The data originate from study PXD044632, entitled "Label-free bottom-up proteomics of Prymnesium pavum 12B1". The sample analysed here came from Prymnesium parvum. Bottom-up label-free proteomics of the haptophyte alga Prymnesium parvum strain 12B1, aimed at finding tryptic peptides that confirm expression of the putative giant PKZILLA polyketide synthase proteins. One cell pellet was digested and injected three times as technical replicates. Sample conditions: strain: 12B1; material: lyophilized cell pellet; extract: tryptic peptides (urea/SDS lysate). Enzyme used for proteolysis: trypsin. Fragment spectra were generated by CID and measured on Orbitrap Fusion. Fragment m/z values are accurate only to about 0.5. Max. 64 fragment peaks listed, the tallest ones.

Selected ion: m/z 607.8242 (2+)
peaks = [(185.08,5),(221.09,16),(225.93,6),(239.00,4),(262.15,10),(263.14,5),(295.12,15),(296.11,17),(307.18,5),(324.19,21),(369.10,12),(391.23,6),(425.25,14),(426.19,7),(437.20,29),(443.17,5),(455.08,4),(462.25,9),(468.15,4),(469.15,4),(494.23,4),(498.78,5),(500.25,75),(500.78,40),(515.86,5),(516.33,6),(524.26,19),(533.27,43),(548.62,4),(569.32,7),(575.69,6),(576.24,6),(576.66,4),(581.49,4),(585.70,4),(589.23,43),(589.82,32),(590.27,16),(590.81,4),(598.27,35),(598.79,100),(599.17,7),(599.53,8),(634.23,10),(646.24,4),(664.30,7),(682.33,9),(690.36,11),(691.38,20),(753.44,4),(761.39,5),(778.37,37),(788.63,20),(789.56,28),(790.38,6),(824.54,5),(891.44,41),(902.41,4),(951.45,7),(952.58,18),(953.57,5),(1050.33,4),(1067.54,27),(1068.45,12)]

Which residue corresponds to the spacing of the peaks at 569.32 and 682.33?
The gap equals 113.01 and corresponds to leucine or isoleucine (L/I), which has a residue mass of 113.08.

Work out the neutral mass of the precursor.
1213.634 Da, which is the difference m/z − 1.00728 multiplied by 2.

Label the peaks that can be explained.
y3 +SER 391.23 | y4 +A 462.25 | y5 +A 533.27 | y6 +L 646.24 | y8 +QQ 902.41 | y9^2 +Q 515.86 | b2 +AL 185.08 | b5 +QQQ 569.32 | b6 +L 682.33 | b7 +A 753.44 | b8 +A 824.54 | b3-18 295.12 | b3-17 296.11 | b6-18 664.30 | prec-18^2 598.79

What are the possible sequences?
ALQQQLAASER (confidence 0.99)